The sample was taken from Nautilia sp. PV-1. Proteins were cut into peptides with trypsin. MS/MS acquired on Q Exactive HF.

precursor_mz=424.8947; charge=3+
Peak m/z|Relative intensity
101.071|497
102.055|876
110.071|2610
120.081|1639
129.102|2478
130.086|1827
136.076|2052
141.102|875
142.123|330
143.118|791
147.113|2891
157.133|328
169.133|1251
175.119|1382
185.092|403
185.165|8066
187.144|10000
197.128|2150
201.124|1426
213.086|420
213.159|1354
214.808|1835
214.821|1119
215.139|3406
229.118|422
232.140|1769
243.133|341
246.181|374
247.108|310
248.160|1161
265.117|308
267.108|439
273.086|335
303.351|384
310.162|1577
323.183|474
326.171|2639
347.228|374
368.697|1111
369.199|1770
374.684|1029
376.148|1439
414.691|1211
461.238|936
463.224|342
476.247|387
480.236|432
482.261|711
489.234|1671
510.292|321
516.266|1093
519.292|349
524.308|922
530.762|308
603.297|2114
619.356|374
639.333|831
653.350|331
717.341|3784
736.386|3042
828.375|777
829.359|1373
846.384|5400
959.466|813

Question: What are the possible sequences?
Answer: {"VITLENSFHGR": 0.99}

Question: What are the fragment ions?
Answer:
185.17	a2
846.38	y7
717.34	y6
110.07	immonium H
603.30	y5
369.20	y3
232.14	y2
120.08	immonium F
175.12	y1
829.36	y7-NH3
213.16	b2
414.69	y7-H2O++
516.27	y4
102.06	immonium E
959.47	y8
828.38	y7-H2O
480.24	y8++
653.35	b6-NH3
530.76	y9++

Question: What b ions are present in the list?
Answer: b2.

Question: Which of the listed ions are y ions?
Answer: y1, y2, y3, y4, y5, y6, y7, y8 and y9.

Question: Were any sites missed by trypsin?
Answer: No missed sites.